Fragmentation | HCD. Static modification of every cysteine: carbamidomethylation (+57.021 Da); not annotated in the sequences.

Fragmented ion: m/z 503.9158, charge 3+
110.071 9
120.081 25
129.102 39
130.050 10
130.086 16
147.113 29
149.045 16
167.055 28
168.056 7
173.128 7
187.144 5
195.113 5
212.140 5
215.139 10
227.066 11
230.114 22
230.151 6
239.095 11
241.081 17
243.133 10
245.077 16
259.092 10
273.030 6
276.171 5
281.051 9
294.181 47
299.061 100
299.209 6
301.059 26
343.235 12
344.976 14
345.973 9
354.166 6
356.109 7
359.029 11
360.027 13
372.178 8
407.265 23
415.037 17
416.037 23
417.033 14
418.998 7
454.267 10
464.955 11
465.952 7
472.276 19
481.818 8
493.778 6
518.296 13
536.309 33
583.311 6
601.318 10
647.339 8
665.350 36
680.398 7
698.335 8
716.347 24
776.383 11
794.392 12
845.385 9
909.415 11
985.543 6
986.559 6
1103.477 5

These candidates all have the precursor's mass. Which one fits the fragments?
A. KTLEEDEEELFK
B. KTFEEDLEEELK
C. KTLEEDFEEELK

The answer is KTLEEDEEELFK, option A.

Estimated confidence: 0.99
Fragment assignments:
147.113,y1
294.181,y2
407.265,y3
536.309,y4
665.350,y5
794.392,y6
909.415,y7
230.151,b2
343.235,b3
472.276,b4
601.318,b5
716.347,b6
845.385,b7
1103.477,b9
129.102,y1-H2O
130.086,y1-NH3
276.171,y2-H2O
518.296,y4-H2O
647.339,y5-H2O
776.383,y6-H2O
212.140,b2-H2O
454.267,b4-H2O
583.311,b5-H2O
698.335,b6-H2O
187.144,int(TL-CO)
215.139,int(TL)
227.066,int(ED-H2O)
241.081,int(EE-H2O)
243.133,int(LE)
245.077,int(ED)
259.092,int(EE)
354.166,int(LEE-H2O)
372.178,int(LEE)
120.081,F immonium